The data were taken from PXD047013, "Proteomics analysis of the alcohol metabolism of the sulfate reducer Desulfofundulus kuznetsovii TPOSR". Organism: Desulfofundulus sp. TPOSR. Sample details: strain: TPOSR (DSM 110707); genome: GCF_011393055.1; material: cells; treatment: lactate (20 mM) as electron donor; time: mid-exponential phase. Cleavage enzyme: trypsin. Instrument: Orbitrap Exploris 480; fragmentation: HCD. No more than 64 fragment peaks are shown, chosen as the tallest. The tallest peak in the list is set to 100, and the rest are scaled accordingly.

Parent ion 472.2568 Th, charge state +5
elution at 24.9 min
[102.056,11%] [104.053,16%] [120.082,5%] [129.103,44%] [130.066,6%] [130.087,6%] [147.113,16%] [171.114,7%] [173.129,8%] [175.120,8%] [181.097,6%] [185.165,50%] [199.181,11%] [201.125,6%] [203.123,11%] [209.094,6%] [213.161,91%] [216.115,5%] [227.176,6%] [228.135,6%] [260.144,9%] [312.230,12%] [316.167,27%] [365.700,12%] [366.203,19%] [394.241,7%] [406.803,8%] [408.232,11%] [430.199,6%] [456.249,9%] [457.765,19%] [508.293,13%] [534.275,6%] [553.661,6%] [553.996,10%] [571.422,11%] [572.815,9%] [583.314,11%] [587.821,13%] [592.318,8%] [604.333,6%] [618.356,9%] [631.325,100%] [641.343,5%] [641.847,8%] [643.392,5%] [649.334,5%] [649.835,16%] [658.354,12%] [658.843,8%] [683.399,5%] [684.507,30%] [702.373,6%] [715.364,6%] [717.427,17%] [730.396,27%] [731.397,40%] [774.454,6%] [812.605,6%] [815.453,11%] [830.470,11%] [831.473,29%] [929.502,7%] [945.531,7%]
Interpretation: IGTGEKELTLGNETVLFRHDK
Estimated probability: 99%
Other possibilities: none found
Mods: none
Matched intensity: 23%
Cleavages seen: 10 of 20
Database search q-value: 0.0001
From protein: CO-methylating acetyl-CoA synthase corrinoid iron-sulfur protein large subunit (SAMN02745219_00979, A0A1M6DNA6)
Position in protein: 66-86
Stretches of unproven order: I1-G2, T3-E7, L8-T9, G11-N12, F17-D20
Peaks accounted for: 147.11 is y1 +K, 702.37 is y5, 815.45 is y6 +L, 408.23 is y6 2+, 457.77 is y7 2+ +V, 508.29 is y8 2+ +T, 572.82 is y9 2+ +E, 658.35 is y11 2+ +GN, 171.11 is b2 +IG, 715.36 is b7, 929.50 is b9 +LT, 129.10 is y1-H2O, 130.09 is y1-NH3, 649.33 is y11-H2O 2+, 649.84 is y11-NH3 2+, 456.25 is b9-H2O 2+, 102.06 is imm. E, 120.08 is imm. F
Likely co-fragmented peptide: LVVPVMER, 2+, precursor 471.78. Ions: 175.12 is y1, 213.16 is b2, 312.23 is b3, 534.28 is y4, 631.33 is y5, 730.40 is y6